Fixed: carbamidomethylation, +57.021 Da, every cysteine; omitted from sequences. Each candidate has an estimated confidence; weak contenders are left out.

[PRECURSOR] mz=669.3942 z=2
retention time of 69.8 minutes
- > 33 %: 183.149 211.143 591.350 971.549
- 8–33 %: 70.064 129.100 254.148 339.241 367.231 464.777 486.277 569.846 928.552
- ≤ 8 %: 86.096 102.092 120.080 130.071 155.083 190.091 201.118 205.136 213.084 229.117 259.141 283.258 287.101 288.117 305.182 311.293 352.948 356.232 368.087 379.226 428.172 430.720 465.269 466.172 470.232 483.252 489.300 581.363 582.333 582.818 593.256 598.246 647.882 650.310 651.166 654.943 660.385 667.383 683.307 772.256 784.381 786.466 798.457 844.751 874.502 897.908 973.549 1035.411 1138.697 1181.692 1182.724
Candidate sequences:
- GVPIPDVK(+43.01)LATGK | fairly high, 90%
Modified residues: carbamylation on K8
Formula: C60H104N16O18
Protein match: Small ribosomal subunit protein uS15 (rps15P, I3R3R6)
Location: 61-73
Neutral mass: 1336.774 Da
Residues the ladder does not order: G1-V2, D6-K8, L9-A10, T11-K13
Assigned peaks:
70.064  P immonium
86.096  L/I immonium
129.100  a2
183.149  int(PI-CO)
211.143  int(PI)
213.084  int(PD)
254.148  b3
305.182  y3
339.241  a4
367.231  b4
483.252  int(PDVK(+43.01))
486.277  y9^2+
489.300  y5
582.333  y11-H2O^2+
591.350  y11^2+
660.385  prec-H2O^2+
874.502  y8
971.549  y9
1181.692  y11

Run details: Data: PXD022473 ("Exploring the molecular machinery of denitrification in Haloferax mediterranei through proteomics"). Taxonomy: Haloferax mediterranei ATCC 33500. Sample details: strain: R-4 (ATCC 33500); material: membrane fraction (detergent micelles); genotype: wild type; treatment: anaerobic with 50 mM nitrate (denitrifying); time: 6 days anaerobic incubation; medium: 20% salt water with 0.5% yeast extract; extract: Triton X-100 solubilised membrane proteins; method: reversed-phase peptide LC, positive ESI QTOF, Auto MS/MS. The proteins had been digested by trypsin. Method used for fragmentation: CID.